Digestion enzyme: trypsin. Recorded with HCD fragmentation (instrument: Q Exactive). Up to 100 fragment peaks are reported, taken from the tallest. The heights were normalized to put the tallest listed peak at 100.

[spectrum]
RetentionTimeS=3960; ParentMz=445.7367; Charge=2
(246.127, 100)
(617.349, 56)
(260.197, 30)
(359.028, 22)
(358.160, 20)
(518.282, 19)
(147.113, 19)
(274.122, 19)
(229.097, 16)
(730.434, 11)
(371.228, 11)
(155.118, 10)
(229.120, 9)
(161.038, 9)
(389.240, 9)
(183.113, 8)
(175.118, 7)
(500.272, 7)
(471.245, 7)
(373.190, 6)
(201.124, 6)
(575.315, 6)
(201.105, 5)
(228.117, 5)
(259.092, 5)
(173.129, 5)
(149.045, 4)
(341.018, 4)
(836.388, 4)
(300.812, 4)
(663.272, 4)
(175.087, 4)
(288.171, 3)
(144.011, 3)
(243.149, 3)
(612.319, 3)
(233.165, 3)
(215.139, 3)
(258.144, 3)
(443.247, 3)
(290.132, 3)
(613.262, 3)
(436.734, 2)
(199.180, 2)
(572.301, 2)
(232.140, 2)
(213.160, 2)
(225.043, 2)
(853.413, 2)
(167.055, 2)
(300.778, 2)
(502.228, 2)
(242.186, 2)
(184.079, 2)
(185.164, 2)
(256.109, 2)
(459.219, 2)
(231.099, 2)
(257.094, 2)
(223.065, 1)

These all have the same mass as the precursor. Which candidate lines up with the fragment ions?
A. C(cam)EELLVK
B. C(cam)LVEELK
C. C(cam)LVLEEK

B, sequence C(cam)LVEELK.

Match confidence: 99%
Labelled peaks: y1 (147.113) | internal-LV-28 (185.164) | internal-VE-28 (201.124) | internal-LV (213.160) | internal-VE (229.120) | internal-EE-28 (231.099) | y2-18 (242.186) | a2 (246.127) | b2-18 (256.109) | internal-EE (259.092) | y2 (260.197) | b2 (274.122) | internal-VEE (358.160) | y3-18 (371.228) | b3 (373.190) | y3 (389.240) | p-18^2 (436.734) | internal-LVEE (471.245) | y4-18 (500.272) | b4 (502.228) | y4 (518.282) | b5-18 (613.262) | y5 (617.349) | y6 (730.434)